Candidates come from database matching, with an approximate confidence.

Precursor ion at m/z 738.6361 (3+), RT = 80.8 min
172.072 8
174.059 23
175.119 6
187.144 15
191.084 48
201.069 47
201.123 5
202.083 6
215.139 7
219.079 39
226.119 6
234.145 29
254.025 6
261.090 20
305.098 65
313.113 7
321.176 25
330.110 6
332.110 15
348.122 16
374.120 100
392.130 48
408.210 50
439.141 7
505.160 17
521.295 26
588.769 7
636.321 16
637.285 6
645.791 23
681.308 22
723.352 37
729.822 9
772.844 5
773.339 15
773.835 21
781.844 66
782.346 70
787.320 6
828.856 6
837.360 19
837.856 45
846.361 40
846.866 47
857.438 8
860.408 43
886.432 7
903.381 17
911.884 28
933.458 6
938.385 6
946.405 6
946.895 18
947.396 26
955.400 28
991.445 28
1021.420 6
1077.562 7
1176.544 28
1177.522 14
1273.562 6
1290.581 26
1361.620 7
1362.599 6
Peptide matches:
1) [+42.0106]-MMSMESNANGQMHSDISSSK - very high, 99%
Modified residues: acetylation on the N-terminus | Calculated mass: 2212.8857 Da | Precursor mass error: +0.3 ppm | Intensity explained: 90% | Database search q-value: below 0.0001 | Species: Nematostella vectensis
Labelled peaks:
172.072	int(NG)
174.059	b1
191.084	int(MS-CO)
201.069	int(MS-H2O)
201.123	int(IS)
202.083	int(SN)
219.079	int(MS)
234.145	y2
261.090	int(ME)
305.098	b2
321.176	y3
330.110	int(SME-H2O)
348.122	int(SME)
374.120	b3-H2O
392.130	b3
408.210	y4
505.160	b4-H2O
521.295	y5
588.769	y11++
636.321	y6
637.285	y12-NH3++
645.791	y12++
681.308	y13++
723.352	y7
729.822	y14-NH3++
772.844	y15-H2O++
773.339	y15-NH3++
773.835	y15-NH3++ isotope
781.844	y15++
782.346	y15++ isotope
837.360	y16-H2O++
837.856	y16-NH3++
846.361	y16++
846.866	y16++ isotope
860.408	y8
903.381	y17-NH3++
911.884	y17++
946.405	y18-H2O++
946.895	y18-NH3++
947.396	y18-NH3++ isotope
955.400	y18++
991.445	y9
1176.544	y11
1273.562	y12-NH3
1290.581	y12
1361.620	y13

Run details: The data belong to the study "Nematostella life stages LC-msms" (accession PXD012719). The material is from Nematostella vectensis. Proteolytic enzyme: trypsin. Instrument = Q Exactive; fragmentation = HCD.